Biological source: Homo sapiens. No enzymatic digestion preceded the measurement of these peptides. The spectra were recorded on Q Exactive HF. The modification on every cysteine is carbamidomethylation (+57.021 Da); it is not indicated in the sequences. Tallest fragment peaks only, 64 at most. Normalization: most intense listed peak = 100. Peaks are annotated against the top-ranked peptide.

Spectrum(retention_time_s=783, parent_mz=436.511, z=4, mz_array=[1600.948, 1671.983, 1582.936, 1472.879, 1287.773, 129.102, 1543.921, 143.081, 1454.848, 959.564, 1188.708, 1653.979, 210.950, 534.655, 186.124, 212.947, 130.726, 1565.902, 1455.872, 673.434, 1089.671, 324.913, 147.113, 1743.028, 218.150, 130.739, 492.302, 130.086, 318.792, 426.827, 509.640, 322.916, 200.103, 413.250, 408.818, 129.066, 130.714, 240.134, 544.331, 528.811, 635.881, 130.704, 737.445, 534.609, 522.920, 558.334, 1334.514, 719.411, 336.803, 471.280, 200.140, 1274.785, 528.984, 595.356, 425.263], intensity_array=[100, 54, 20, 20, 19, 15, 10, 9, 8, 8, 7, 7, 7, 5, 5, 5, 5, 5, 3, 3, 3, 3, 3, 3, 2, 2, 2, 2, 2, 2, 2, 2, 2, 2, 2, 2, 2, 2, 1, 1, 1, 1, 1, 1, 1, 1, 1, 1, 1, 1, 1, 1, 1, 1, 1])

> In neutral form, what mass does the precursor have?
1742.015 Da, calculated as (m/z − 1.00728) × 4.

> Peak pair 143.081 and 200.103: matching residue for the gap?
The gap is 57.022, which matches glycine (G), residue mass 57.021.

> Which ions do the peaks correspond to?
y16 1600.948; y17 1671.983; y16-H2O 1582.936; y14 1472.879; y12 1287.773; y1-H2O 129.102; y15 1543.921; b2 143.081; y9 959.564; y11 1188.708; y17-H2O 1653.979; int. GK 186.124; y14-NH3 1455.872; y6 673.434; y1 147.113; precursor 1743.028; y2 218.150; y1-NH3 130.086; b3 200.103; int. AG 129.066; y10++ 544.331; y12-NH3++ 635.881; y9-H2O++ 471.280; y2-H2O 200.140

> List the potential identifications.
{"AAGAGKVTKSAQKAQKAK": "99%"}